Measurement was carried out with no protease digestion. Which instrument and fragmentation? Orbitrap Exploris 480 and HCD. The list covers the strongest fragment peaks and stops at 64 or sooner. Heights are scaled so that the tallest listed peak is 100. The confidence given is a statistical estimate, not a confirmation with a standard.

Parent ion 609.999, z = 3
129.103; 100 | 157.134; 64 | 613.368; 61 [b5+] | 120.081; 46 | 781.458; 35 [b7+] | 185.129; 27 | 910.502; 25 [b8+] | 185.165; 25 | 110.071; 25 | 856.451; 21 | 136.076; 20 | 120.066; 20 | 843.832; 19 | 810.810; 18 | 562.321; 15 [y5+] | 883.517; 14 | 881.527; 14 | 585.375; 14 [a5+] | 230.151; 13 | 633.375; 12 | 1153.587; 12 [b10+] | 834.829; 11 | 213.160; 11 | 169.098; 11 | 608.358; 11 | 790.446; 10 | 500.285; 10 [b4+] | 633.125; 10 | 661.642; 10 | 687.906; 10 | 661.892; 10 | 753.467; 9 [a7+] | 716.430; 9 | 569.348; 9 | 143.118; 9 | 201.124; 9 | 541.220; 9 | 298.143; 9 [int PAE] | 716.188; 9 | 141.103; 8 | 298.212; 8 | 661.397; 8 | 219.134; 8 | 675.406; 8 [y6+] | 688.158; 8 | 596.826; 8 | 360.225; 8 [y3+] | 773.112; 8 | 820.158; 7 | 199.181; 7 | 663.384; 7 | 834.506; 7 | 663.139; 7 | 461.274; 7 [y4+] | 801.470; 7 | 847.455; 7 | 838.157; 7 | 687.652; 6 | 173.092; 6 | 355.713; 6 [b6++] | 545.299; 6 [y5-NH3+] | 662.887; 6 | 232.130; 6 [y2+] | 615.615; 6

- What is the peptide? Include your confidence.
  1. LRETLPAEQDLTTKNV (99%)

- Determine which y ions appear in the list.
  y2, y3, y4, y5 and y6.

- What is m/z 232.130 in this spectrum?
  m/z 232.130 is assigned as y2+, that is, the last 2 residues (NV), charge 1+.

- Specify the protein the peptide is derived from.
  Proteasome subunit alpha type-1 (PSMA1, P25786, Homo sapiens), residues 195 to 210.